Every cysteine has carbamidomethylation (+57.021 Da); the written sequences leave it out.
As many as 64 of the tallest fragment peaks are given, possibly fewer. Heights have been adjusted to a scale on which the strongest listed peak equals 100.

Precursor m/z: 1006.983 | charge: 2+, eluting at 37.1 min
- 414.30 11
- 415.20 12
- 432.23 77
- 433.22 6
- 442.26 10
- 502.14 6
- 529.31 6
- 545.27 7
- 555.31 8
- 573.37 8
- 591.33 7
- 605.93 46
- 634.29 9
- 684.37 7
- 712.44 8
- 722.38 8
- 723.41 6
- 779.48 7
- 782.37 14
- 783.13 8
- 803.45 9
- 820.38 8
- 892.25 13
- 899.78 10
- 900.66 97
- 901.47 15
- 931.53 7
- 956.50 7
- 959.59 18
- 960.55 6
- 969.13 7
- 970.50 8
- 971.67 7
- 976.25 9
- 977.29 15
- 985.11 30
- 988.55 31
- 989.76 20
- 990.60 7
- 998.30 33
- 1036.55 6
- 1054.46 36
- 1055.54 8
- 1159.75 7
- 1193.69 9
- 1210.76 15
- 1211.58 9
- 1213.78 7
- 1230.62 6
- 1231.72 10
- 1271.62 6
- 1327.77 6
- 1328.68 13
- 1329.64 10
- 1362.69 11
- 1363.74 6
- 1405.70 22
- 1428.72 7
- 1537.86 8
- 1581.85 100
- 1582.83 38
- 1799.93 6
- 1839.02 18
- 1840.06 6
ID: TLSFAAPDRPHWSDQER
ID confidence: 99%
PTMs: none
Explained intensity: 55%
Bond coverage: 8 of 16
Precursor neutral mass: 2011.951 Da
Fragment annotation: 432.23 = y3 | 634.29 = y5 | 820.38 = y6 | 1054.46 = y8 | 1210.76 = y9 | 605.93 = y9^2+ | 956.50 = y16^2+ | 591.33 = b6 | 803.45 = b8 | 959.59 = b9 | 1193.69 = b11 | 1581.85 = b14 | 1839.02 = b16 | 414.30 = y3-H2O | 415.20 = y3-NH3 | 529.31 = y4-H2O | 1036.55 = y8-H2O | 1405.70 = y11-NH3 | 573.37 = b6-H2O | 1362.69 = b12-NH3 | 931.53 = a9 | 998.30 = precursor-H2O^2+ | 433.22 = y3 M+1 | 960.55 = b9 M+1 | 1055.54 = y8 M+1 | 1211.58 = y9 M+1 | 1363.74 = b12-NH3 M+1 | 1582.83 = b14 M+1 | 1840.06 = b16 M+1

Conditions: The sample originates from Cutibacterium granulosum DSM 20700. For digestion, trypsin was used. Acquisition details: instrument Orbitrap Fusion Lumos, fragmentation CID. MS2 resolution: low (0.5 m/z tolerance).